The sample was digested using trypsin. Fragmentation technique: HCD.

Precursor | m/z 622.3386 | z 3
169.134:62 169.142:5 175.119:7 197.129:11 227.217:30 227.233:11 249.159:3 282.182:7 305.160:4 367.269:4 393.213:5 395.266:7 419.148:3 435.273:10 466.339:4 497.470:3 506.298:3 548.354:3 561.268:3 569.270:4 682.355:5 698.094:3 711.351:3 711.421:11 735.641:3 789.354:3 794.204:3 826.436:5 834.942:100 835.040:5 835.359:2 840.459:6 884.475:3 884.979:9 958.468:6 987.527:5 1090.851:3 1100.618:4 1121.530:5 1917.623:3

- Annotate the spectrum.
  169.134: a2 | 175.119: y1 | 197.129: b2 | 305.160: y2-NH3 | 435.273: y3 | 548.354: y4 | 569.270: internal PARDE | 682.355: internal PARDEI | 711.421: y5 | 826.436: y13-NH3++ | 834.942: y13++ | 840.459: y6 | 884.475: y14++ | 987.527: y7 | 1100.618: y8

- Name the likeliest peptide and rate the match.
  PVPARDEIFEYIIFR
ID confidence: 0.99

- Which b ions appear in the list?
  b2.

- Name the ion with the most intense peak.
  The m/z 834.942 peak is y13++, meaning the last 13 residues (PARDEIFEYIIFR), charge 2+.

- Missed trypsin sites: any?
  Yes; the enzyme missed 1, after R5.

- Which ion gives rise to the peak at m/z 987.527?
  Assignment for m/z 987.527: y7, i.e. the last 7 residues (FEYIIFR), charge 1+.